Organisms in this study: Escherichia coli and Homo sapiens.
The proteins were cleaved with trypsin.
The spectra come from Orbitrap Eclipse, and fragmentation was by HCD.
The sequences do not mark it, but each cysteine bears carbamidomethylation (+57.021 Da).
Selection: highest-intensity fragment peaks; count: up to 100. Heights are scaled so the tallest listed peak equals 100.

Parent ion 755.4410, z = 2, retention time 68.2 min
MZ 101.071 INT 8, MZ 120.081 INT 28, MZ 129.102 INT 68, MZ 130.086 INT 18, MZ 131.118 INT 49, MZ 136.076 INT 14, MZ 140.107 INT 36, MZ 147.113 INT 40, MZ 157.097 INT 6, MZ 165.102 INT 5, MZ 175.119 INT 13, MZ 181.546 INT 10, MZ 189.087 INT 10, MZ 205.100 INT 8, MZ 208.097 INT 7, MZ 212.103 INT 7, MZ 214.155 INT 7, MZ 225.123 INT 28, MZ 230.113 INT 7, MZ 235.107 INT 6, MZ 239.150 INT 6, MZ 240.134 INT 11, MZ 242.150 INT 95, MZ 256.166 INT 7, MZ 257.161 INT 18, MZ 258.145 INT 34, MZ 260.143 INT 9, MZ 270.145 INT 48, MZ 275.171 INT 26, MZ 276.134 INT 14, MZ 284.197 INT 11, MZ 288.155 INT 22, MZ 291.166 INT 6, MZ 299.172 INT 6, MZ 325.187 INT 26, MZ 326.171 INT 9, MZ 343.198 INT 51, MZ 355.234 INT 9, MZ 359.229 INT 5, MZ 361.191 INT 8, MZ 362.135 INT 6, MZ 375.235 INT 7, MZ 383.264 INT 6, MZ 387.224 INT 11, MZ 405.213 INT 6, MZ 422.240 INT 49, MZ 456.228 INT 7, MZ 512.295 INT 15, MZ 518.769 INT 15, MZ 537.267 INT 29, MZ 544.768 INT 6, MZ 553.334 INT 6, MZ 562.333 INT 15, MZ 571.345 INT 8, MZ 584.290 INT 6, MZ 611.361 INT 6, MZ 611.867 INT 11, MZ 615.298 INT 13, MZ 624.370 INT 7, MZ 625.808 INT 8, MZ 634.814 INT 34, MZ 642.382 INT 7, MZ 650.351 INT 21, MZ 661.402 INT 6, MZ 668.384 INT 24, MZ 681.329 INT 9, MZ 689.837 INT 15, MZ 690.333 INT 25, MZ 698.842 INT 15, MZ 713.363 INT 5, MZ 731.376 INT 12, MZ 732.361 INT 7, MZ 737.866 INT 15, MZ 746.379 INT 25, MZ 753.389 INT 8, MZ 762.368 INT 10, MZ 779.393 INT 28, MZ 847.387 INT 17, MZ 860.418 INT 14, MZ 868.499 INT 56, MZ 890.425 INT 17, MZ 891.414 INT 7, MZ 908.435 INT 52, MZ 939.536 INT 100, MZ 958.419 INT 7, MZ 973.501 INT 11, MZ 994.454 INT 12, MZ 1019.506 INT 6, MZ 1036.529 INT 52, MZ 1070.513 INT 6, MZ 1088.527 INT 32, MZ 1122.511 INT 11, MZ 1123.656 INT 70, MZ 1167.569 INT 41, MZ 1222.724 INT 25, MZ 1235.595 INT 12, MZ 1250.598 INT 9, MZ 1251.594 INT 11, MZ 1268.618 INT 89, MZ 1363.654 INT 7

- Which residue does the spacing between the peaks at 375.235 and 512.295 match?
  A difference of 137.060 is observed; it matches histidine (H), residue mass 137.059.

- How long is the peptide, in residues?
  It contains 14 residues.

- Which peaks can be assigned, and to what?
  {"y(1)": 175.12, "y(3)": 375.24, "y(4)": 512.30, "y(5)": 611.36, "y(6)": 668.38, "y(8)": 868.50, "y(9)": 939.54, "y(10)": 1123.66, "y(10)++": 562.33, "y(11)": 1222.72, "y(11)++": 611.87, "y(12)++": 661.40, "b(2)": 189.09, "b(3)": 288.16, "b(4)": 387.22, "b(5)": 571.35, "b(6)": 642.38, "y(2)-NH3": 257.16, "b(3)-H2O": 270.15, "b(5)-H2O": 553.33, "b(6)-H2O": 624.37, "a(4)": 359.23, "internal ISG-H2O": 240.13, "internal ISG": 258.15, "internal VK(prop)A": 355.23, "internal VVK(prop)": 383.26}

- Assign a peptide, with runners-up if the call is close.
  STVVK(prop)AISGVHTVR, 0.90

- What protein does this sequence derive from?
  Eukaryotic translation initiation factor 2 subunit 3B (EIF2S3B, Q2VIR3, Homo sapiens), residues 55 to 68; number of other genes with the same peptide: 1.

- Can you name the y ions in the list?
  y1, y3, y4, y5, y6, y8, y9, y10, y11 and y12.

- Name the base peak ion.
  Ion y(9) is the peak at m/z 939.536: the last 9 residues (AISGVHTVR), charge 1+.